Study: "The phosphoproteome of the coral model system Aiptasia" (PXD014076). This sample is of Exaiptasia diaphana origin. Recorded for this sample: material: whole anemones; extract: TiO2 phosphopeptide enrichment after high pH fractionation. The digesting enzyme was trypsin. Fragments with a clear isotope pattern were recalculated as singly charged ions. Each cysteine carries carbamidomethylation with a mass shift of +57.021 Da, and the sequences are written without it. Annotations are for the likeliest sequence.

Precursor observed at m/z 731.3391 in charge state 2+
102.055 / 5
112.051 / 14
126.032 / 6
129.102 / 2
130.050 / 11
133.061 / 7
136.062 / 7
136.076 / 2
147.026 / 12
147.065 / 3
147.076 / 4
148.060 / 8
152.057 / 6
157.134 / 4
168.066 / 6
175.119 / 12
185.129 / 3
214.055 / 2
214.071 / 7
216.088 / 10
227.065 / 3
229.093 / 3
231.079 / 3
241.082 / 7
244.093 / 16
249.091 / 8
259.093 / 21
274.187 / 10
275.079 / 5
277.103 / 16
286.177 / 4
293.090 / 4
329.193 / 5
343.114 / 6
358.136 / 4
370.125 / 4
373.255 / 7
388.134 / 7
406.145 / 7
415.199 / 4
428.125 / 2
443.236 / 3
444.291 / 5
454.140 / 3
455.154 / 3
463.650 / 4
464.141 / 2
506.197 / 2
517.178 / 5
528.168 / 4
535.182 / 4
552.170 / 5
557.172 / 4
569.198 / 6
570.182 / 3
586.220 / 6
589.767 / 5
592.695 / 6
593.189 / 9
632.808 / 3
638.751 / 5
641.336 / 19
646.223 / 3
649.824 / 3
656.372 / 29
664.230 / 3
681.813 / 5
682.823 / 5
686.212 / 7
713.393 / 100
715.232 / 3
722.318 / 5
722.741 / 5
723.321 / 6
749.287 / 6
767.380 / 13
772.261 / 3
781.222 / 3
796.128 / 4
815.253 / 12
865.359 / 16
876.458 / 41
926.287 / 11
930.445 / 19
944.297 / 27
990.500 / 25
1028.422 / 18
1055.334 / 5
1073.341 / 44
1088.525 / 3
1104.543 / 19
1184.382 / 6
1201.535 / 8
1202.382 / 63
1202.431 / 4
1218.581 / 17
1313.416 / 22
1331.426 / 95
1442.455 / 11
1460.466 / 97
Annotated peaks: [(175.119, "y1 +R"), (274.187, "y2 +V"), (373.255, "y3 +V"), (444.291, "y4 +A"), (656.372, "y6 +PD"), (713.393, "y7 +G"), (876.458, "y8 +Y"), (990.500, "y9 +N"), (1104.543, "y10 +N"), (1218.581, "y11 +N"), (244.093, "b2 +DQ"), (358.136, "b3 +N"), (586.220, "b5 +NN"), (749.287, "b6 +Y"), (227.065, "b2-17"), (455.154, "b4-17"), (569.198, "b5-17"), (506.197, "internal NNNY"), (136.076, "immonium Y")]
Leading candidate: DQNNNYGPDAVVR
Confidence: secure
Other contenders: none found
Mods: none | Calculated mass: 1460.6644 Da | Error: -0.5 ppm | Intensity explained: 27% | Backbone bonds with an ion: 10 of 12 | From protein: Uncharacterized protein (A0A913X787) | Position in protein: 2174-2186 | Residues whose order the peaks leave open: D1-Q2, P8-D9